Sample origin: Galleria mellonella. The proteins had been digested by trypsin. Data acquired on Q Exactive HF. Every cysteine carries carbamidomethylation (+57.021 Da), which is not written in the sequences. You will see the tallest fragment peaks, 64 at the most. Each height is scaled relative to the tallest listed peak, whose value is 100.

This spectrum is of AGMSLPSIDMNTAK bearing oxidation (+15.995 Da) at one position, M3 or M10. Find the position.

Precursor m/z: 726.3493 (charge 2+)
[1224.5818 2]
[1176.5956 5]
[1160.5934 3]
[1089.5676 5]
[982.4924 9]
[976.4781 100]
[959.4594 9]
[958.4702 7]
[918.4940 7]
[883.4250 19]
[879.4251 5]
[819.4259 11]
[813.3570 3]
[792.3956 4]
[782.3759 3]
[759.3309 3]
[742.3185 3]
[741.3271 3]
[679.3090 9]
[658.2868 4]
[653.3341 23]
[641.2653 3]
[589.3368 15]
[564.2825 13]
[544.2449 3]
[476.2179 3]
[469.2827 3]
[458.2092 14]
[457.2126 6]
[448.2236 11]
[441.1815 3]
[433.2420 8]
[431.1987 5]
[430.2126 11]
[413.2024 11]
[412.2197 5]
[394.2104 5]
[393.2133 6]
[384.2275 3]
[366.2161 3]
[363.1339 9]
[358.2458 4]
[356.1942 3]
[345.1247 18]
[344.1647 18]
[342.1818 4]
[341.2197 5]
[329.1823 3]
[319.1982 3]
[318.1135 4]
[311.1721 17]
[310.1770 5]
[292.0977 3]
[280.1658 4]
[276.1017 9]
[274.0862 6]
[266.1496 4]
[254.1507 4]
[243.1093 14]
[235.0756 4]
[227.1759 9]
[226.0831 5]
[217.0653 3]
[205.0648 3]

M3 is the modified position, so the peptide reads AGM(+15.99)SLPSIDMNTAK. With the modification on M3 there is a fit to y(5) at 564.2825, y(6) at 679.3090 and y(9) at 976.4781; with it on M10 there is not.

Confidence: 0.99
Ions assigned:
319.1982	y(3)
433.2420	y(4)
564.2825	y(5)
679.3090	y(6)
792.3956	y(7)
879.4251	y(8)
976.4781	y(9)
1089.5676	y(10)
1176.5956	y(11)
276.1017	b(3)
363.1339	b(4)
476.2179	b(5)
958.4702	y(9)-H2O
959.4594	y(9)-NH3
345.1247	b(4)-H2O
412.2197	b(5)-CH4SO
458.2092	b(5)-H2O
448.2236	a(5)
205.0648	internal GM(+15.99)
217.0653	internal M(+15.99)S-H2O
235.0756	internal M(+15.99)S
274.0862	internal GM(+15.99)S-H2O
292.0977	internal GM(+15.99)S
413.2024	internal PSID
544.2449	internal PSIDM
658.2868	internal PSIDMN